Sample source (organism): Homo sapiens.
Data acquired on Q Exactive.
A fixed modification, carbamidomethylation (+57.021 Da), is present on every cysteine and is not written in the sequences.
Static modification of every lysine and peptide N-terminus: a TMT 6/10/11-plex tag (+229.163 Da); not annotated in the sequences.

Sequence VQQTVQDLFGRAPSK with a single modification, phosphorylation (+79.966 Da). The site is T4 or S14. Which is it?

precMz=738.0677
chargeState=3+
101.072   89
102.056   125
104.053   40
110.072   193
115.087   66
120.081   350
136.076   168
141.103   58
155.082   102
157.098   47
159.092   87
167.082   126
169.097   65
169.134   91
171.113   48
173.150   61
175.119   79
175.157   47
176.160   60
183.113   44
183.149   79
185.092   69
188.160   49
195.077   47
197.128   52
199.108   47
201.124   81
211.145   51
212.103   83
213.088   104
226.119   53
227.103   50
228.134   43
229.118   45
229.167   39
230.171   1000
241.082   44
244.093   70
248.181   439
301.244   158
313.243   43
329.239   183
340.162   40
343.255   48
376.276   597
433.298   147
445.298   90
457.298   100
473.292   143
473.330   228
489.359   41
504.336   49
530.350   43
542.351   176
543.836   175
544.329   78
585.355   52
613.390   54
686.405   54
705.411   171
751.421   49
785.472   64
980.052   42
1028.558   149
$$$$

The site of modification is S14; the peptide is VQQTVQDLFGRAPS[Phospho]K. Compatible with b4 at 686.405, b5 at 785.472 and b7 at 1028.558: S14. Not compatible: T4.

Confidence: high, 99%
Peak annotations:
376.276,y1
329.239,b1
457.298,b2
585.355,b3
686.405,b4
785.472,b5
1028.558,b7
751.421,b11^2
445.298,y2-H3PO4
542.351,y3-H3PO4
613.390,y4-H3PO4
543.836,y8-H3PO4^2
301.244,a1
705.411,prec-H3PO4^3
101.072,imm. Q
120.081,imm. F
230.171,whole tag
544.329,y8-H3PO4^2+i